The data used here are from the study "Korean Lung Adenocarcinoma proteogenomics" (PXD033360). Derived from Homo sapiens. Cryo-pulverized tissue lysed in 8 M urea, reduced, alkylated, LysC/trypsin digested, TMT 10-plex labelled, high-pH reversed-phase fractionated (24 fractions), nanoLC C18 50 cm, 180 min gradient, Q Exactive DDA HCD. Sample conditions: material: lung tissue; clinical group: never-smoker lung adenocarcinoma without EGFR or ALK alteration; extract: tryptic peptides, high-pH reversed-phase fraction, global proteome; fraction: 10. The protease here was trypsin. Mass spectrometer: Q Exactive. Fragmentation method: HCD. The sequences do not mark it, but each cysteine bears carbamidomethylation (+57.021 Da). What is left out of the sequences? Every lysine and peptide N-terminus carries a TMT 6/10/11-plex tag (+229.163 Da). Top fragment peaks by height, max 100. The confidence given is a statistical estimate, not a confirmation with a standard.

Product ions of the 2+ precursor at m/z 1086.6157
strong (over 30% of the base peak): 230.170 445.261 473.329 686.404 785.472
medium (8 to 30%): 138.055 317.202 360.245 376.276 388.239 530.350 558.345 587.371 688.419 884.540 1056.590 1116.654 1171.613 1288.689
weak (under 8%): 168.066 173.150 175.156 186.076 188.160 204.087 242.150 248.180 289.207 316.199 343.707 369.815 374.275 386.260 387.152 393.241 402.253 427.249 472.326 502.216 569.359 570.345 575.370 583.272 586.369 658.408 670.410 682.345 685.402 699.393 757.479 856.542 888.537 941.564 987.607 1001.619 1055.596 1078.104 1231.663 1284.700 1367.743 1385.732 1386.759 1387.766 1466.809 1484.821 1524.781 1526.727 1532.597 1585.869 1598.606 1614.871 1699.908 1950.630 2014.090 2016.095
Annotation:
473.329	y_2+
686.404	b_5+
230.170	intact tag
785.472	b_6+
445.261	b_3+
558.345	b_4+
688.419	y_4+
884.540	b_7+
530.350	a_4+
1171.613	b_10+
587.371	y_3+
388.239	b_2+
317.202	b_1+
376.276	y_1+
1288.689	y_10+
1056.590	b_9+
1116.654	y_8+
360.245	a_2+
1699.908	b_15+
1387.766	y_11+
1367.743	b_12-H2O+
1078.104	precursor-NH3++
658.408	a_5+
757.479	a_6+
289.207	a_1+
1001.619	y_7+
888.537	y_6+
941.564	b_8+
1284.700	b_11+
570.345	y_3-NH3+
1466.809	b_13-H2O+
856.542	a_7+
427.249	b_3-H2O+
670.410	y_4-H2O+
387.152	int(VGDD)
569.359	y_3-H2O+
1585.869	b_14+
1231.663	y_9+
1484.821	b_13+
242.150	int(IQ)
Shortlist:
- SAGIQVVGDDLTVTNPK - 99%
Modifications: only the fixed ones | Molecular formula: C89[13C]8H164N22[15N]2O31 | Theoretical neutral mass: 2171.2203 Da | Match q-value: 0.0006 | Protein: Alpha-enolase (ENO1, P06733) | Residues: 310-326 | Taxon: Homo sapiens | Order not shown by the fragments: T12-V13